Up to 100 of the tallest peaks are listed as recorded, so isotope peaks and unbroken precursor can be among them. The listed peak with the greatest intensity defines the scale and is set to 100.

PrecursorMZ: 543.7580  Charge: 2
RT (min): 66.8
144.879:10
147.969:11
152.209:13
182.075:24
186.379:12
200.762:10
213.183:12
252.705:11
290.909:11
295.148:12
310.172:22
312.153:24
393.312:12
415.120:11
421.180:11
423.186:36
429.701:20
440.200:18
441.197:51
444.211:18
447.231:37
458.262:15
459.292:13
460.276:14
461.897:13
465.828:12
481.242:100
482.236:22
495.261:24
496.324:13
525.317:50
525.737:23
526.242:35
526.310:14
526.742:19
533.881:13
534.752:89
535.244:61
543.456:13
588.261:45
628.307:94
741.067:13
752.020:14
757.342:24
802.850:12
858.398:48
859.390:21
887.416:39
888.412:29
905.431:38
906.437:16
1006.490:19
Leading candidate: EVTEFGNKY (0.99)
Monoisotopic mass: 1085.5029 Da | Precursor error: -1.4 ppm | Matched intensity: 57% | Bonds covered: 6 of 8 | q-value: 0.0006 | Protein match: Prostaglandin E synthase 2 (PTGES2, Q9H7Z7) | Residues: 201-209
Peak assignments:
310.172	y2
312.153	b3-18
421.180	y7-17^2
429.701	y7^2
441.197	b4-18
444.211	b8-18^2
447.231	FGNK internal
481.242	y4
534.752	precursor-18^2
535.244	precursor-17^2
588.261	b5-18
628.307	y5
757.342	y6
858.398	y7
887.416	b8-18
888.412	b8-18 M+1
905.431	b8
906.437	b8 M+1

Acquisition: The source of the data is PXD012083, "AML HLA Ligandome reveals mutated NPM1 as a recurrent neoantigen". Sampled organism(s): Homo sapiens. Experimental condition: material: peripheral blood mononuclear cells; clinical group: acute myeloid leukemia; extract: HLA-bound peptides (immunoprecipitation). No protease digestion was performed before the peptides were measured. Ion dissociation was performed by CID.